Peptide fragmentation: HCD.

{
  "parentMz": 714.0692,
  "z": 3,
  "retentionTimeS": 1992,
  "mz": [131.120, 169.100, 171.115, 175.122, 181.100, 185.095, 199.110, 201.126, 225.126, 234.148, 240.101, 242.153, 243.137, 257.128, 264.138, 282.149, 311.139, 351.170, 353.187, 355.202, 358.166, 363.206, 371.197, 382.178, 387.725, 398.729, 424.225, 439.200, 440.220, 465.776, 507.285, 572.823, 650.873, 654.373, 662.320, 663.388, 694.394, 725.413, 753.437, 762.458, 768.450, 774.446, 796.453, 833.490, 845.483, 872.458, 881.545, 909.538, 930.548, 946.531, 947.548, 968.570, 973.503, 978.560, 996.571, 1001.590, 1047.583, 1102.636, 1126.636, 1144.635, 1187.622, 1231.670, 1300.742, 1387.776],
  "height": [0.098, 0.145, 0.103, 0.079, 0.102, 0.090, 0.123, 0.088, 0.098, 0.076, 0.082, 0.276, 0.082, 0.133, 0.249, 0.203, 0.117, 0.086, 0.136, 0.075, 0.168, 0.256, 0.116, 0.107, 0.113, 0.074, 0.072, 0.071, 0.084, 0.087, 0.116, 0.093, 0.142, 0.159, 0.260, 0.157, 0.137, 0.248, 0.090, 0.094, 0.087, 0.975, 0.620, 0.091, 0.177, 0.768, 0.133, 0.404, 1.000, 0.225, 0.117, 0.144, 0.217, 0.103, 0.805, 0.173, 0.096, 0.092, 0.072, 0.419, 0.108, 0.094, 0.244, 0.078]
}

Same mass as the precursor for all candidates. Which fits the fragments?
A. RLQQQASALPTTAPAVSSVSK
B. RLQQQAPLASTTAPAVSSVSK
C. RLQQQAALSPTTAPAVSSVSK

C
Match counts for b and y ions: 13 for A, 10 for B and 17 for C.

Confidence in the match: 0.99
Marked peaks:
| m/z | ion |
|---|---|
| 169.100 | internal-AP |
| 171.115 | internal-AV |
| 181.100 | internal-PT-H2O |
| 185.095 | internal-SP |
| 199.110 | internal-PT |
| 201.126 | internal-LS |
| 234.148 | y2 |
| 242.153 | internal-LQ |
| 257.128 | internal-QQ |
| 355.202 | internal-PAVS |
| 363.206 | b6 2+ |
| 371.197 | internal-PTTA |
| 387.725 | y8 2+ |
| 398.729 | b7 2+ |
| 507.285 | y5 |
| 572.823 | y12 2+ |
| 654.373 | b5 |
| 725.413 | b6 |
| 774.446 | y8 |
| 796.453 | b7 |
| 845.483 | y9 |
| 881.545 | a8 |
| 909.538 | b8 |
| 946.531 | y10 |
| 968.570 | a9 |
| 978.560 | b9-H2O |
| 996.571 | b9 |
| 1047.583 | y11 |
| 1144.635 | y12 |
| 1231.670 | y13 |